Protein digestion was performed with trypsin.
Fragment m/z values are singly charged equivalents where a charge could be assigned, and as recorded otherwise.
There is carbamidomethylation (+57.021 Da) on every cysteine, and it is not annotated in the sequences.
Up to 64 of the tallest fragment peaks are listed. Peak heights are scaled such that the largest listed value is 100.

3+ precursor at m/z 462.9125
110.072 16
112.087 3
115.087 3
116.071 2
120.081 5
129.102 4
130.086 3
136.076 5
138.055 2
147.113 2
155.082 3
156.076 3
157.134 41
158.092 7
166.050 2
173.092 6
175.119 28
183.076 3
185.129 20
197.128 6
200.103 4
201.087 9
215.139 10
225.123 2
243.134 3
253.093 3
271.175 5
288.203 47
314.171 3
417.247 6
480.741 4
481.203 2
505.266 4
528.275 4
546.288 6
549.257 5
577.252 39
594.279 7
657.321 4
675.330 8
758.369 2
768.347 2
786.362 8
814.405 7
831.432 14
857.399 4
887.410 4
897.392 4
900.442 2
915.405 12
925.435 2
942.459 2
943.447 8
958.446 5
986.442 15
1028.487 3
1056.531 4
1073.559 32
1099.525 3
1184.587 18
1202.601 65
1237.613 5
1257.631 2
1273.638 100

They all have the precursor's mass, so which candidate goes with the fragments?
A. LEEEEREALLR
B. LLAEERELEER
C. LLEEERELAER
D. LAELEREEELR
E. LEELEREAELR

Candidate D.

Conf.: almost certain
Peak assignments: 112.087 = imm(R-NH3) | 157.134 = a2 | 158.092 = y1-NH3 | 173.092 = int AE-CO | 175.119 = y1 | 183.076 = int AE-H2O | 185.129 = b2 | 201.087 = int AE | 215.139 = int EL-CO | 225.123 = int EL-H2O | 243.134 = int EL | 271.175 = y2-NH3 | 288.203 = y2 | 314.171 = b3 | 417.247 = y3 | 480.741 = y7^2 | 528.275 = y4-H2O | 546.288 = y4 | 657.321 = y5-H2O | 675.330 = y5 | 814.405 = y6-NH3 | 831.432 = y6 | 942.459 = y7-H2O | 943.447 = y7-NH3 | 1056.531 = y8-NH3 | 1073.559 = y8 | 1099.525 = b9 | 1184.587 = y9-H2O | 1202.601 = y9 | 1273.638 = y10